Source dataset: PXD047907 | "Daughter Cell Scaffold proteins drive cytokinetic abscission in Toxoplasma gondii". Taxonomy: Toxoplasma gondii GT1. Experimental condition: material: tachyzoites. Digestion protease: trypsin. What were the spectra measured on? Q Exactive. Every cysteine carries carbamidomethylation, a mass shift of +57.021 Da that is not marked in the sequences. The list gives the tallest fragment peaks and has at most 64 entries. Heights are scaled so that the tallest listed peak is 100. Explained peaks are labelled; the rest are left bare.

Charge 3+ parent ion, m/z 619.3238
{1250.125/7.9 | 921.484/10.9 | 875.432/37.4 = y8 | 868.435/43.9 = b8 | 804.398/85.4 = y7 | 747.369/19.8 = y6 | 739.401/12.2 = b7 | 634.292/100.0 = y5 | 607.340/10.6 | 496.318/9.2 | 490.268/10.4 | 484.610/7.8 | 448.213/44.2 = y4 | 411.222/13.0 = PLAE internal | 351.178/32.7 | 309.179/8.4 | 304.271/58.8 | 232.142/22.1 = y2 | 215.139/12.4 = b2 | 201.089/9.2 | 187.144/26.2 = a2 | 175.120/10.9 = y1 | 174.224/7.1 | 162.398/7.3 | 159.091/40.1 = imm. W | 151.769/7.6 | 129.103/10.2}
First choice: TLQDPLAELAGLWSEGR (confidence 0.99)
Chemical formula: C82H130N22O27; Theoretical neutral mass: 1854.9476 Da; Precursor mass error: +1.1 ppm; Taxon: Toxoplasma gondii; Order not shown by the fragments: T1-L2, Q3-A7, S14-E15